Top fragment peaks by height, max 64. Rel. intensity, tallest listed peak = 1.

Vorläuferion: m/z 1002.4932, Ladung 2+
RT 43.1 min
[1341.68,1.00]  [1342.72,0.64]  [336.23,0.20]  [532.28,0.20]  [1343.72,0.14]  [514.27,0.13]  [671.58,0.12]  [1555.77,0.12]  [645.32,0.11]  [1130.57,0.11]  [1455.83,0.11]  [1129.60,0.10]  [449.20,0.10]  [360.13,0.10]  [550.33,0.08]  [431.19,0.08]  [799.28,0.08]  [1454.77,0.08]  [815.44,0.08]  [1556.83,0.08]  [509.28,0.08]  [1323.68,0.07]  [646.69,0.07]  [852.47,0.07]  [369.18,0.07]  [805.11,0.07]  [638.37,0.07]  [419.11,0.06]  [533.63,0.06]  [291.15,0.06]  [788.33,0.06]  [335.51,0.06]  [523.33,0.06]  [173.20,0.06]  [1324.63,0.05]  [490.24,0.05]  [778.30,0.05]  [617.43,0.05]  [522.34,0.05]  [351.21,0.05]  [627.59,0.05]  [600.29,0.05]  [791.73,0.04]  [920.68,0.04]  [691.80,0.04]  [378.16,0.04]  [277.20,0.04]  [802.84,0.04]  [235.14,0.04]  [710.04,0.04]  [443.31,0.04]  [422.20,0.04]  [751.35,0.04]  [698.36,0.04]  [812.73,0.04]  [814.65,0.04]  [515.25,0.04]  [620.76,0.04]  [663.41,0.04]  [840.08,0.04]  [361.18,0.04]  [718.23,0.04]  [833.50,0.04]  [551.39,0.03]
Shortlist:
1. TAYLTLPN[+0.9840]GGYTLESSTSK	highly likely
Formula: C88H138N20O33
Precursor mass error: -0.8 ppm
Explained intensity: 59%
From protein: Ig-like, group 2 (Ccel_3406, B8I1Q9)
Protein's organism: Ruminiclostridium cellulolyticum
Measured neutral mass: 2002.972 Da
Order taken from the database: T1-A2, P7-N8, G9-Y11, S16-K19
Fragment assignments:
[1341.68,1.00](y13)  [1342.72,0.64](y13 13C)  [336.23,0.20](b3)  [532.28,0.20](b5-H2O)  [1343.72,0.14](unknown)  [514.27,0.13](unknown)  [671.58,0.12](y13^2)  [1555.77,0.12](y15)  [645.32,0.11](b6-H2O)  [1130.57,0.11](unknown)  [1455.83,0.11](unknown)  [1129.60,0.10](y11)  [449.20,0.10](b4)  [360.13,0.10](unknown)  [550.33,0.08](b5)  [431.19,0.08](b4-H2O)  [799.28,0.08](unknown)  [1454.77,0.08](y14)  [815.44,0.08](unknown)  [1556.83,0.08](y15 13C)  [509.28,0.08](y5)  [1323.68,0.07](y13-H2O)  [646.69,0.07](unknown)  [852.47,0.07](y8)  [369.18,0.07](unknown)  [805.11,0.07](unknown)  [638.37,0.07](y6)  [419.11,0.06](unknown)  [533.63,0.06](unknown)  [291.15,0.06](unknown)  [788.33,0.06](unknown)  [335.51,0.06](unknown)  [523.33,0.06](unknown)  [173.20,0.06](b2)  [1324.63,0.05](unknown)  [490.24,0.05](unknown)  [778.30,0.05](unknown)  [617.43,0.05](unknown)  [522.34,0.05](a5)  [351.21,0.05](unknown)  [627.59,0.05](unknown)  [600.29,0.05](unknown)  [791.73,0.04](unknown)  [920.68,0.04](unknown)  [691.80,0.04](unknown)  [378.16,0.04](unknown)  [277.20,0.04](unknown)  [802.84,0.04](unknown)  [235.14,0.04](unknown)  [710.04,0.04](unknown)  [443.31,0.04](unknown)  [422.20,0.04](y4)  [751.35,0.04](y7)  [698.36,0.04](unknown)  [812.73,0.04](unknown)  [814.65,0.04](unknown)  [515.25,0.04](unknown)  [620.76,0.04](unknown)  [663.41,0.04](b6)  [840.08,0.04](unknown)  [361.18,0.04](unknown)  [718.23,0.04](unknown)  [833.50,0.04](unknown)  [551.39,0.03](b5 13C)

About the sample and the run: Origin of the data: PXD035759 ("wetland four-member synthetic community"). Recorded for this sample: organism: Ruminiclostridium cellulolyticum + Desulfovibrio vulgaris + Methanospirillum hungatei + Methanosaeta concilii; strain: H10 + Hildenborough + JF-1 + GP6; material: cells (quad-culture cell pellet); medium: modified VM medium with 10 g/L cellulose. Digested with trypsin. The fragmentation method was HCD, and the measurements were made on LTQ Orbitrap Elite. Fragment tolerance: 0.5 m/z.